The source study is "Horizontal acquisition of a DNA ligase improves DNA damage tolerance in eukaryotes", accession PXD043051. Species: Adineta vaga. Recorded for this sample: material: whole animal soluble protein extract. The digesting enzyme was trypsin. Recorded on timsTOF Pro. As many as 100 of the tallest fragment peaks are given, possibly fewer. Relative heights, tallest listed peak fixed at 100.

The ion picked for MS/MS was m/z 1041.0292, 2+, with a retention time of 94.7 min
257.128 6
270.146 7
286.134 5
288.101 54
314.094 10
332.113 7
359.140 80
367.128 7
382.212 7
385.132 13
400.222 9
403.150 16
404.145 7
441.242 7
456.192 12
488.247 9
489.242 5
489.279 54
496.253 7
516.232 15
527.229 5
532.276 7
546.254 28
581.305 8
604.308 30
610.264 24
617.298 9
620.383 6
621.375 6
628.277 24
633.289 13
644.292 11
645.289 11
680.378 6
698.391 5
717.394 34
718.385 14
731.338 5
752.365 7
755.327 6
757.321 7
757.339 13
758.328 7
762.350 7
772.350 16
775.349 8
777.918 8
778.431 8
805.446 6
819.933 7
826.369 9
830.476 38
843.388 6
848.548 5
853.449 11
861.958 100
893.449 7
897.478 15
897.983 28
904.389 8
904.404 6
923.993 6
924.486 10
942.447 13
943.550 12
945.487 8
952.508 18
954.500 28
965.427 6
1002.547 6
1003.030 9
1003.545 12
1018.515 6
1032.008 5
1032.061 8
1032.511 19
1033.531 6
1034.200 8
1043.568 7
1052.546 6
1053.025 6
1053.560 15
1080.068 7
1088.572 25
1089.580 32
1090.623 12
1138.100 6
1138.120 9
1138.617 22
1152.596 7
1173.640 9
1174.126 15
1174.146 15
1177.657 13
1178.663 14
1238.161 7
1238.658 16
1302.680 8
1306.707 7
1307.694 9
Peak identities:
  270.146 int. PAT
  288.101 b2
  359.140 b3
  456.192 b4
  489.279 y4
  527.229 b5
  546.254 int. PATFE
  604.308 y5
  610.264 b6-H2O
  628.277 b6
  633.289 int. PATFES
  717.394 y6
  718.385 y12-H2O++
  757.339 b7-H2O
  758.328 b7-NH3
  775.349 b7
  777.918 y13++
  830.476 y7
  853.449 y15-NH3++
  861.958 y15++
  897.478 y16++
  897.983 y16++ isotope
  904.389 b8
  943.550 y8
  945.487 y17-H2O++
  954.500 y17++
  1032.008 parent-H2O++
  1032.511 parent-NH3++
  1090.623 y9
  1177.657 y10
  1178.663 y10 isotope
  1306.707 y11
Call: (+42.01)-MNAPATFESFLLLDGERK (confidence 99%)
PTMs: acetylation on the N-terminus; Elemental formula: C93H145N23O29S; Share of listed intensity explained: 54%; Bond coverage: 14 of 17; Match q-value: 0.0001; Residues whose order the peaks leave open: G15-K18
Probably mixed in: DESALQQAVATVGPISVAIDAGHTSFQLYK [z=3] - b3 332.113, b4 403.150, b5 516.232, b6 644.292, y5 698.391, b7 772.350, b8 843.388